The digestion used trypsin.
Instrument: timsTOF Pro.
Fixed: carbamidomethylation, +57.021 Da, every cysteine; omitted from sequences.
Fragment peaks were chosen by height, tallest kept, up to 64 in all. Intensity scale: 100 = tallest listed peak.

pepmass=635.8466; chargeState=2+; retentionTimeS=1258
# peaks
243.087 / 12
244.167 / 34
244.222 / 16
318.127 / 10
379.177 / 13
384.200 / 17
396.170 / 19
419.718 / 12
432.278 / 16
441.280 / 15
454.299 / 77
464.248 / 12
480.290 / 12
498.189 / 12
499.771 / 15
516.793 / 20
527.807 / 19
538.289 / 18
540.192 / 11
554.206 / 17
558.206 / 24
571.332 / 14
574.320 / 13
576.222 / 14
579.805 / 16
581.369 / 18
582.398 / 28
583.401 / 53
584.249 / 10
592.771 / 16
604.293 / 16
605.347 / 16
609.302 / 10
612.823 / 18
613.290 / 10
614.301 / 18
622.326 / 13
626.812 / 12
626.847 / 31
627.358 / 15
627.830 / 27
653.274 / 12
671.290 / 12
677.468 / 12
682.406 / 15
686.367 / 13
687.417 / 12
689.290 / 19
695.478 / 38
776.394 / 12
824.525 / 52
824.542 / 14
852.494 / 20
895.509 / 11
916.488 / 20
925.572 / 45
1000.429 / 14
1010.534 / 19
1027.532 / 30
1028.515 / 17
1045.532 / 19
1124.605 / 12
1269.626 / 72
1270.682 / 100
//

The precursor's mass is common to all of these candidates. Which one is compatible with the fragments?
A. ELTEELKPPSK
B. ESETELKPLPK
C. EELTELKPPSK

The answer is B, ESETELKPLPK. Number of matched b and y ions: 2 for A, 12 for B and 2 for C.

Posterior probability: 99%
Identified fragments: prec 1270.682, y4 454.299, y7 824.525, y8 925.572, y6 695.478, y2 244.167, prec-H2O++ 626.847, b9 1027.532, y5 582.398, b5-H2O 558.206, b6 689.290, y9++ 527.807, y10++ 571.332, b5 576.222, b10 1124.605, b6-H2O 671.290, a3 318.127